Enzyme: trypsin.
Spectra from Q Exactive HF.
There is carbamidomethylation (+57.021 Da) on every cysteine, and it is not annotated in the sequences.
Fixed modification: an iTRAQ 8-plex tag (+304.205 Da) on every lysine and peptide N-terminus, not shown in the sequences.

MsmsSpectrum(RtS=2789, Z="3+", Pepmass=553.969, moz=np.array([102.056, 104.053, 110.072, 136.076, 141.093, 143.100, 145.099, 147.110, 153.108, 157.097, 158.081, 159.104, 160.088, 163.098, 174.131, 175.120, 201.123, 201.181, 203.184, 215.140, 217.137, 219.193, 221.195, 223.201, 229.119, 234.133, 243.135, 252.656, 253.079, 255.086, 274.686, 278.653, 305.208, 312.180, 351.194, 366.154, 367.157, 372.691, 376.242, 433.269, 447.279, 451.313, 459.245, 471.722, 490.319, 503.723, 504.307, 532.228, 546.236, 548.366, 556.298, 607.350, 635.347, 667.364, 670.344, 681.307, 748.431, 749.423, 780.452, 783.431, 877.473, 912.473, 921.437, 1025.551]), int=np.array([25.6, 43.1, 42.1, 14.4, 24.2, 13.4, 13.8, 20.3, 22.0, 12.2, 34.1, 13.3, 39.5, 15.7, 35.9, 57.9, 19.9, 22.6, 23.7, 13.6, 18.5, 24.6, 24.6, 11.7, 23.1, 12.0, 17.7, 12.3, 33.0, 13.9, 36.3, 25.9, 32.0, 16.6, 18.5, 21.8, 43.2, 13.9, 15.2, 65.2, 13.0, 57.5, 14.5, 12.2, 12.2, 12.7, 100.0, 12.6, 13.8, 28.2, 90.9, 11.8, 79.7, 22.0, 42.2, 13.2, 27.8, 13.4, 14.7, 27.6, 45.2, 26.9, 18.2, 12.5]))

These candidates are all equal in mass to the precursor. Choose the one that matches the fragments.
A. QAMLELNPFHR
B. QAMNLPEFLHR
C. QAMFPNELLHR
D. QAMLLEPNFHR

A

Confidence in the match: 99%
Assigned peaks:
mz,ion
102.056,Imm-E
104.053,Imm-M
110.072,Imm-H
175.120,y1
215.140,int. LE-CO
243.135,int. LE
278.653,y4^2
312.180,y2
433.269,b1
459.245,y3
504.307,b2
556.298,y4
607.350,a3
635.347,b3
670.344,y5
748.431,b4
783.431,y6
877.473,b5
912.473,y7
1025.551,y8